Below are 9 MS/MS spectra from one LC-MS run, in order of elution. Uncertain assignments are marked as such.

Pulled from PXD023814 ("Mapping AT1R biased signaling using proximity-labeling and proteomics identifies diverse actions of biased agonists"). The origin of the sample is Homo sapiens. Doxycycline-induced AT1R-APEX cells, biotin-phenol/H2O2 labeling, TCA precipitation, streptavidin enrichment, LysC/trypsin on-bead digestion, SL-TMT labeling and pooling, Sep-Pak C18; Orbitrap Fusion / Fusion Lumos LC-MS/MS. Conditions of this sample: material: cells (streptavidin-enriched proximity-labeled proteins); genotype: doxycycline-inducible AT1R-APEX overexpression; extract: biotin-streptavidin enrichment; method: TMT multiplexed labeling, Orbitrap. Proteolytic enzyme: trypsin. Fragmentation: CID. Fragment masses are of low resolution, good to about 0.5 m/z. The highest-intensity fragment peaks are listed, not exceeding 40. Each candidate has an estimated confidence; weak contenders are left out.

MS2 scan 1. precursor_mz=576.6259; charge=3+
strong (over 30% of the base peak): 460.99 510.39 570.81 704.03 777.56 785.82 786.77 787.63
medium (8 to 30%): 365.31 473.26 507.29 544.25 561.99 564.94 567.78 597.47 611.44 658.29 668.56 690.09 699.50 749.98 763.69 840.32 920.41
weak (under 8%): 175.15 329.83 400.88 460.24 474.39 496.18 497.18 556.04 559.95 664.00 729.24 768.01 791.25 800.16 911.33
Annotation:
| m/z | ion |
|---|---|
| 175.15 | y1 +R |
| 507.29 | y4 +NAF |
| 664.00 | y14^2 |
| 699.50 | y15^2 +A |
| 473.26 | b3 +[+229.1629]-TAA |
| 544.25 | b4 +A |
| 611.44 | b12^2 |
| 668.56 | b13^2 +N |
| 704.03 | b14^2 +A |
| 777.56 | b15^2 +F |
| 840.32 | y8-NH3 |
| 365.31 | y6^2 or b6^2 |
| 658.29 | y5 or b5 |
| 570.81 | precursor-H2O^3 |
| 474.39 | b3 isotope |
First choice: [+229.1629]-TAAANAAAGAAENAFR with a sodium ion in place of a proton (+21.982 Da) (unlocalised)
How sure: 0.90
Other contenders: none

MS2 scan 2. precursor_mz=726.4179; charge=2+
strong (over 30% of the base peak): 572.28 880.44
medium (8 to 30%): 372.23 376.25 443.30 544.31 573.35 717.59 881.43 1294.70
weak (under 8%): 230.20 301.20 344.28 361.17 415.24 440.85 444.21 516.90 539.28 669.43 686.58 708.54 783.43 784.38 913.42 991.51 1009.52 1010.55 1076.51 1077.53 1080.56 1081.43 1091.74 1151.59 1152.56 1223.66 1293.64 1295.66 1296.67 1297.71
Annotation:
| m/z | ion |
|---|---|
| 376.25 | y1 +K[+229.1629] |
| 539.28 | y2 +Y |
| 783.43 | y4 +PF |
| 880.44 | y5 +P |
| 440.85 | y5^2 |
| 1009.52 | y6 +E |
| 1080.56 | y7 +A |
| 1151.59 | y8 +A |
| 301.20 | b1 +[+229.1629]-A |
| 372.23 | b2 +A |
| 443.30 | b3 +A |
| 572.28 | b4 +E |
| 913.42 | b7 +PPF |
| 1076.51 | b8 +Y |
| 991.51 | y6-H2O |
| 344.28 | a2 |
| 415.24 | a3 |
| 544.31 | a4 |
| 717.59 | precursor-H2O^2 |
| 444.21 | b3 isotope |
| 573.35 | b4 isotope |
| 784.38 | y4 isotope |
| 881.43 | y5 isotope |
| 1010.55 | y6 isotope |
| 1077.53 | b8 isotope |
| 1081.43 | y7 isotope |
| 1152.56 | y8 isotope |
First choice: [+229.1629]-AAAEPPFYK[+229.1629]
How sure: 0.99
Other contenders: none
Chemical formula: C64[13C]8H108N12[15N]2O17
Matched intensity: 85%
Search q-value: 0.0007

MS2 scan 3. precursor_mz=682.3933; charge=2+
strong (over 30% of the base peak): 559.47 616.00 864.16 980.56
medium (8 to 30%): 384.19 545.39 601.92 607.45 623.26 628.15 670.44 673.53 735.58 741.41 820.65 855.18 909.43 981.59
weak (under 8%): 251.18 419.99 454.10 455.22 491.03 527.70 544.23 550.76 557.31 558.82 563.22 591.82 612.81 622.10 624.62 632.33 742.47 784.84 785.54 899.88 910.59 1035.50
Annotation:
| m/z | ion |
|---|---|
| 384.19 | y3 +HLD |
| 455.22 | y4 +A |
| 623.26 | y6 +PA |
| 1035.50 | y10 |
| 557.31 | b3 +[+229.1629]-VVE |
| 670.44 | b4 +I |
| 741.41 | b5 +A |
| 909.43 | b7 +PA |
| 980.56 | b8 +A |
| 559.47 | b9^2 +H |
| 616.00 | b10^2 +L |
| 673.53 | precursor-H2O^2 |
| 742.47 | b5 isotope |
| 910.59 | b7 isotope |
| 981.59 | b8 isotope |
First choice: [+229.1629]-VVEIAPAAHLD
How sure: 0.99
Other contenders: none
Chemical formula: C59[13C]4H103N14[15N]O18
Matched intensity: 61%
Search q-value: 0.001

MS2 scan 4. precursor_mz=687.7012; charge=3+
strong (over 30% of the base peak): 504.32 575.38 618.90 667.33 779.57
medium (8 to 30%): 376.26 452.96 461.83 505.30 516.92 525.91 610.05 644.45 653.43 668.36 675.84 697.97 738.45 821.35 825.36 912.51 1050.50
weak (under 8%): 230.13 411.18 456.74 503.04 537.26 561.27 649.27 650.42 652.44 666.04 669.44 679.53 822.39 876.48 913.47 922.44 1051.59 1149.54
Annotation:
| m/z | ion |
|---|---|
| 376.26 | y1 +K[+229.1629] |
| 504.32 | y2 +Q |
| 667.33 | y3 +Y |
| 738.45 | y4 +A |
| 825.36 | y5 +S |
| 912.51 | y6 +S |
| 456.74 | y6^2 |
| 821.35 | b5 |
| 411.18 | b5^2 |
| 922.44 | b6 +T |
| 461.83 | b6^2 |
| 1050.50 | b7 +Q |
| 525.91 | b7^2 |
| 1149.54 | b8 +V |
| 575.38 | b8^2 |
| 618.90 | b9^2 +S |
| 697.97 | b11^2 +SA |
| 779.57 | b12^2 +Y |
| 649.27 | y3-H2O |
| 650.42 | y3-NH3 |
| 561.27 | y8-H2O^2 |
| 516.92 | b7-H2O^2 |
| 610.05 | b9-H2O^2 |
| 653.43 | b10-H2O^2 |
| 505.30 | y2 isotope |
| 668.36 | y3 isotope |
| 822.39 | b5 isotope |
| 913.47 | y6 isotope |
| 1051.59 | b7 isotope |
First choice: [+229.1629]-TFEDVTQVSSAYQK[+229.1629]
How sure: 0.99
Other contenders: none
Chemical formula: C86[13C]8H147N19[15N]2O30
Matched intensity: 87%
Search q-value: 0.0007

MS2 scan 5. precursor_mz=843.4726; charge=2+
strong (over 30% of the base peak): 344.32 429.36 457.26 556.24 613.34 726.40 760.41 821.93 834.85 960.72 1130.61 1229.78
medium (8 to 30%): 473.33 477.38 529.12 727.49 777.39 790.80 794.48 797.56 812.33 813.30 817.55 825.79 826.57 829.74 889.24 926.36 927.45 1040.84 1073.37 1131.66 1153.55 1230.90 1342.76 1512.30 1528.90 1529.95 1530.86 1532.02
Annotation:
| m/z | ion |
|---|---|
| 760.41 | y6 |
| 889.24 | y7 +E |
| 960.72 | y8 +A |
| 1073.37 | y9 +L |
| 1130.61 | y10 +G |
| 1229.78 | y11 +V |
| 1342.76 | y12 +L |
| 344.32 | b1 +[+229.1629]-N |
| 457.26 | b2 +L |
| 556.24 | b3 +V |
| 613.34 | b4 +G |
| 726.40 | b5 +L |
| 797.56 | b6 +A |
| 926.36 | b7 +E |
| 1040.84 | b8 +N |
| 1153.55 | b9 +I |
| 429.36 | a2 |
| 834.85 | precursor-H2O^2 |
| 727.49 | b5 isotope |
| 927.45 | b7 isotope |
| 1131.66 | y10 isotope |
| 1230.90 | y11 isotope |
First choice: [+229.1629]-NLVGLAENITQER
How sure: 0.99
Other contenders: none
Chemical formula: C69[13C]4H125N20[15N]O24
Matched intensity: 69%
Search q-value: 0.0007

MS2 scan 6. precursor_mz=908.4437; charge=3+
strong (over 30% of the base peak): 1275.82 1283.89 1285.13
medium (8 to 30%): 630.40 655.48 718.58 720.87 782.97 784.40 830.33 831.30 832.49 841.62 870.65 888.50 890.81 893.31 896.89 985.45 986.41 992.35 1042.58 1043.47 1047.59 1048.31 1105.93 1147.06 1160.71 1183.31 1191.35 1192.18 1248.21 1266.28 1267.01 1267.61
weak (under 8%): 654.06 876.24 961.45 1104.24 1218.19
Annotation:
| m/z | ion |
|---|---|
| 630.40 | y5 |
| 841.62 | y14^2 |
| 1191.35 | y20^2 |
| 655.48 | b4 |
| 1042.58 | b7 +EEE |
| 782.97 | b11^2 |
| 1047.59 | b16^2 |
| 1104.24 | b17^2 +L |
| 1160.71 | b18^2 +I |
| 961.45 | y16-H2O^2 |
| 1266.28 | b20-H2O^2 |
| 1043.47 | b7 isotope |
First choice: [+229.1629]-IAQLEEELEEEQGNTELINDR with a sodium ion in place of a proton (+21.982 Da); the site is not settled
How sure: 0.40
Other contenders: none

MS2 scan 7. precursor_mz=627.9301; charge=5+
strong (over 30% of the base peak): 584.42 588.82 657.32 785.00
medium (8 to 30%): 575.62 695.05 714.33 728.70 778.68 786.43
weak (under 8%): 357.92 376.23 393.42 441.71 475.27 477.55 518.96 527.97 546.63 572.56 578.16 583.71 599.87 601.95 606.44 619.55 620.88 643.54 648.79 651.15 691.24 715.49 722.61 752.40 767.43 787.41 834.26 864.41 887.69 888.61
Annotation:
| m/z | ion |
|---|---|
| 376.23 | y1 +K[+229.1629] |
| 475.27 | y2 +V |
| 657.32 | y15^3 |
| 695.05 | y16^3 +I |
| 728.70 | y17^3 +T |
| 714.33 | b4 |
| 584.42 | b9^2 |
| 767.43 | b5-H2O |
| 864.41 | b6-H2O |
| 778.68 | y19-H2O^3 or y19-NH3^3 |
| 715.49 | b4 isotope |
First choice: [+229.1629]-IIEEAPATIATPAVFEHMEQC[+57.0215]AVK[+229.1629] with a sodium ion in place of a proton (+21.982 Da); the site is not settled
How sure: 0.40
Other contenders: none

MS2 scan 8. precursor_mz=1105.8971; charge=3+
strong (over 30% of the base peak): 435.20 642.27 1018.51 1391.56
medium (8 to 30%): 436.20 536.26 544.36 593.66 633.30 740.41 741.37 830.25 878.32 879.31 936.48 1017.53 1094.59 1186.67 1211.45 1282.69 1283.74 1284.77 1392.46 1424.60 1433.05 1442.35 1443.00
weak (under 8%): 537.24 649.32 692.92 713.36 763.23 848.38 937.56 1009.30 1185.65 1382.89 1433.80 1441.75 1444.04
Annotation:
| m/z | ion |
|---|---|
| 435.20 | y3 +PYR |
| 536.26 | y4 +T |
| 649.32 | y5 +L |
| 763.23 | y6 +N |
| 878.32 | y7 +N[+0.9840] |
| 1185.65 | y10 +PPL |
| 593.66 | y10^2 |
| 1282.69 | y11 +P |
| 642.27 | y11^2 |
| 830.25 | y14^2 +C[+57.0215]DT |
| 1018.51 | y17^2 +YNT |
| 544.36 | b3 +[+229.1629]-NSL |
| 740.41 | b5 +PV |
| 936.48 | b7 +PV |
| 1017.53 | b16^2 |
| 1443.00 | y25^2 or b11 |
| 436.20 | y3 isotope |
| 741.37 | b5 isotope |
First choice: [+229.1629]-NSLPVPVLETYNTC[+57.0215]DTPPPLN[+0.9840]NLTPYR
How sure: 0.65
Other contenders: [+229.1629]-NSLPVPVLETYNTC[+57.0215]DTPPPLNN[+0.9840]LTPYR, probability 0.30

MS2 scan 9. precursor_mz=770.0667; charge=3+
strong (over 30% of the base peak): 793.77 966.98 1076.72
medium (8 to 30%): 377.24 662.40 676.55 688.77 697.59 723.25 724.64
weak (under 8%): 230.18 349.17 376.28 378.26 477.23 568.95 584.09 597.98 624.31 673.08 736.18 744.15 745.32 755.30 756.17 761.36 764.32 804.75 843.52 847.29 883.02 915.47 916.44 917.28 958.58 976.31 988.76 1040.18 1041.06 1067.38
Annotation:
| m/z | ion |
|---|---|
| 376.28 | y1 +K[+229.1629] |
| 477.23 | y2 +T |
| 723.25 | y4 +VF |
| 568.95 | y7^2 +EFD[+21.9819] |
| 697.59 | y9^2 +QE |
| 377.24 | b1 +[+229.1629]-F |
| 915.47 | b7 |
| 724.64 | b11^2 |
| 793.77 | b12^2 +D[+21.9819] |
| 916.44 | b14^2 +VF |
| 349.17 | a1 |
| 688.77 | y9-NH3^2 or y9-H2O^2 |
| 966.98 | b15^2 or y15^2 |
| 378.26 | b1 isotope |
First choice: [+229.1629]-FPAAGLEQEEFDVFTK[+229.1629] and a sodium ion in place of a proton (+21.982 Da), position not fixed by the fragments
How sure: 0.90
Other contenders: none